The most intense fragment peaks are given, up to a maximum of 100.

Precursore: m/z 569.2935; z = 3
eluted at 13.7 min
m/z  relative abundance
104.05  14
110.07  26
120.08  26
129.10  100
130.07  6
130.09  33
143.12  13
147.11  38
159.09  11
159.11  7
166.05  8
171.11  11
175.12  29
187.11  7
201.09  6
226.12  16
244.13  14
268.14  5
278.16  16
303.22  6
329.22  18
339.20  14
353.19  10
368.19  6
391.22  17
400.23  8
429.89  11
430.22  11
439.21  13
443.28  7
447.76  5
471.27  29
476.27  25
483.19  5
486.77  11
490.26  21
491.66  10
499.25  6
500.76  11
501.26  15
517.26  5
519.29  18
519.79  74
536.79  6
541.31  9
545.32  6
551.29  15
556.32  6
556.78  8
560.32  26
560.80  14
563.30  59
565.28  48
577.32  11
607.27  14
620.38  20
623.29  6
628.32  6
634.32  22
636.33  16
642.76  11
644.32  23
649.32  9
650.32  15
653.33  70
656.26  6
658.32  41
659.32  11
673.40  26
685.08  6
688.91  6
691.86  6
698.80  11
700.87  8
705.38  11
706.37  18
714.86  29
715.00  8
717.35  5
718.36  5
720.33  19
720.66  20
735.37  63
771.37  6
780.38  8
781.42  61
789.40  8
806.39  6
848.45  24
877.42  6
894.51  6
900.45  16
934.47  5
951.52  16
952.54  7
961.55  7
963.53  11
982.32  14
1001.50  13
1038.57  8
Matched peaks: 147.11 (y1 +K) | 278.16 (y2 +M) | 577.32 (y4 +WL) | 706.37 (y5 +E) | 900.45 (y7 +GH) | 1001.50 (y8 +T) | 501.26 (y8++) | 471.27 (b4) | 705.38 (b6 +PH) | 353.19 (b6++) | 500.76 (b9++ +TGH) | 565.28 (b10++ +E) | 658.32 (b11++ +W) | 714.86 (b12++ +L) | 780.38 (b13++ +M) | 129.10 (y1-H2O) | 130.09 (y1-NH3) | 551.29 (b5-NH3) | 789.40 (b7-NH3) | 556.78 (b10-NH3++) | 649.32 (b11-H2O++) | 771.37 (b13-H2O++) | 443.28 (a4) | 563.30 (precursor-H2O+++) | 104.05 (Imm-M) | 110.07 (Imm-H) | 159.09 (Imm-W)
First choice: TRNVPHTGHEWLMK
Confidence in the match: high
Formula: C75H116N24O20S
Calculated mass: 1704.8518 Da
Precursor error: +4.0 ppm
Share of listed intensity explained: 36%
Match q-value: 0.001
Residues the ladder does not order: T1-V4, P5-H6, G8-H9

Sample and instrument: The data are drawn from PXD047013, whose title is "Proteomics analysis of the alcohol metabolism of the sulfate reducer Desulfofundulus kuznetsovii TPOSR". The sample was prepared from Desulfofundulus sp. TPOSR. The sample: strain: TPOSR (DSM 110707); genome: GCF_011393055.1; material: cells; treatment: methanol (20 mM) as electron donor; time: mid-exponential phase. The peptides come from proteins digested with trypsin. Precursors were fragmented using HCD; instrument: Orbitrap Exploris 480.